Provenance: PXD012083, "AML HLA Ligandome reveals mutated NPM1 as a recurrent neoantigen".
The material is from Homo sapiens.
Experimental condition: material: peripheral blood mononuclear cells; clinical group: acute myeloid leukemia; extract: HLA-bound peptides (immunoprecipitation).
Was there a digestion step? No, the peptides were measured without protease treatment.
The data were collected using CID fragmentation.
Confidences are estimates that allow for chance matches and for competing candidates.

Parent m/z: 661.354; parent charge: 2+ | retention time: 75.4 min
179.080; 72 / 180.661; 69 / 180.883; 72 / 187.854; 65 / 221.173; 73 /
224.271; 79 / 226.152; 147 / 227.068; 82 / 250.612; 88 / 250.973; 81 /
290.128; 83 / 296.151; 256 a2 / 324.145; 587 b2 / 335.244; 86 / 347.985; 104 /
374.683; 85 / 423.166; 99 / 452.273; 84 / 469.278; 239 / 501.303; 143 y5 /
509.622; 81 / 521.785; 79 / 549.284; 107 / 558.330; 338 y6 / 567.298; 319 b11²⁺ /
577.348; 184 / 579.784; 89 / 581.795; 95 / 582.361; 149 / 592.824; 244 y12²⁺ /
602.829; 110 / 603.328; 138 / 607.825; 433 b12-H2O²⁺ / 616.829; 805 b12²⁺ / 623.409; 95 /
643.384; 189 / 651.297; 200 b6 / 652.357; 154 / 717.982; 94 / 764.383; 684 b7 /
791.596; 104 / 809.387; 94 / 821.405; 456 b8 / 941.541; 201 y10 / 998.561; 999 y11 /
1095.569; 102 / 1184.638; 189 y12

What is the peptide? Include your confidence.
HWGGNVLGPKSVA (near certain)

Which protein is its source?
Large ribosomal subunit protein eL8 (RPL7A, P62424), residues 236 to 248.

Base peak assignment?
m/z 998.561: y11, the last 11 residues (GGNVLGPKSVA), charge 1+.

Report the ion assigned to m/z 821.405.
m/z 821.405: b8, the first 8 residues (HWGGNVLG), charge 1+.

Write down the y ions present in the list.
y5, y6, y10, y11 and y12.